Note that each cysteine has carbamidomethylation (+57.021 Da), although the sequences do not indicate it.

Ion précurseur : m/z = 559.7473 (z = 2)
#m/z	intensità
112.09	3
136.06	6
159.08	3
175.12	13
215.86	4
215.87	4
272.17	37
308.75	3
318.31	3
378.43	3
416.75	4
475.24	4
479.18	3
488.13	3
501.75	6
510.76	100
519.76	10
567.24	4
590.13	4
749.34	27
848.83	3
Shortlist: unassigned

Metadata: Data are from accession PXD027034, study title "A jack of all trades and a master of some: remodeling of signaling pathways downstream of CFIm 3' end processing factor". The analysed material came from Homo sapiens. Sample conditions: material: cultured cells (cell line). The spectra were recorded on Q Exactive HF.